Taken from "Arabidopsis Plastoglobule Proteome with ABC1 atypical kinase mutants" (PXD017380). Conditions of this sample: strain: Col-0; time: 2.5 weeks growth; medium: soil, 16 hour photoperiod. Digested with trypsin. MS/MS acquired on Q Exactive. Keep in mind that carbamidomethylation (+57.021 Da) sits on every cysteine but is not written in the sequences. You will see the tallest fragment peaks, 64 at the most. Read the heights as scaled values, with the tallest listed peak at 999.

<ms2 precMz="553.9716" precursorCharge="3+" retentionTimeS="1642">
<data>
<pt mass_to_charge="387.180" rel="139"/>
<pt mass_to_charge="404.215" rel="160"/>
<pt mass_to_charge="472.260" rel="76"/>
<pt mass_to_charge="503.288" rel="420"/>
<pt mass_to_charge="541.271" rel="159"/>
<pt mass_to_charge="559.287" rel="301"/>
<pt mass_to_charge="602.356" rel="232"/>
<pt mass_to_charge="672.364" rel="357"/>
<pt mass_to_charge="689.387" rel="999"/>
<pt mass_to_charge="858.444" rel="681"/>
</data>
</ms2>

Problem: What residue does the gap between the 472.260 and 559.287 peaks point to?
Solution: Gap: 87.027 | Match: serine (S) | Residue mass: 87.032

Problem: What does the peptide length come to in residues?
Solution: Length: 16 residues.

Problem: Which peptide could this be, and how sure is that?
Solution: KAQGSSIEGISVVQEK (confidence 99%)

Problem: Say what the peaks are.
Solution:
mz,ion
404.215,y3
503.288,y4
602.356,y5
689.387,y6
472.260,b5
559.287,b6
672.364,b7
858.444,b9
387.180,y3-17
541.271,b6-18

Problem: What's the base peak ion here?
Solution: What appears at m/z 689.387 is y6, namely the last 6 residues (SVVQEK), charge 1+.